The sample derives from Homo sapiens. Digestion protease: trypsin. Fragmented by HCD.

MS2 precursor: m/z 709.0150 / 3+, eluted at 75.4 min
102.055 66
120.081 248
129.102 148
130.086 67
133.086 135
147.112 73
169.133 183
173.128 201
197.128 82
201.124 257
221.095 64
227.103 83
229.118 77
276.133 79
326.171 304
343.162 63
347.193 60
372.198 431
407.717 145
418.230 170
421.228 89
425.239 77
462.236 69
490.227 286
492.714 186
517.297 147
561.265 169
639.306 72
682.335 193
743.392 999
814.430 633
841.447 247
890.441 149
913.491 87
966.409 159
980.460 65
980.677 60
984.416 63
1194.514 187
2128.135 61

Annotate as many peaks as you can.
ion	m/z
y1+ +K	147.112
y3+ +AE	347.193
y4+ +A	418.230
y5+ +V	517.297
y7+ +PE	743.392
y7++	372.198
y8+ +A	814.430
y8++	407.717
y9+ +V	913.491
b2+ +LD	229.118
b3+ +P	326.171
b4+ +V	425.239
b6+ +EQ	682.335
y1-H2O+	129.102
y1-NH3+	130.086
b11-H2O+	1194.514
a2+	201.124
internal PV-CO	169.133
internal PV	197.128
internal PE	227.103
internal PVEQGQ	639.306
imm(E)	102.055

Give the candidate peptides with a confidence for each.
LDPVEQGQEDTVAPEVAAEK (0.99)

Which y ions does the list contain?
y1, y3, y4, y5, y7, y8 and y9.

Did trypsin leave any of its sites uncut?
Missed sites: 0.

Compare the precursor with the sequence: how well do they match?
A theoretical m/z of 709.0147 puts the error at +0.4 ppm.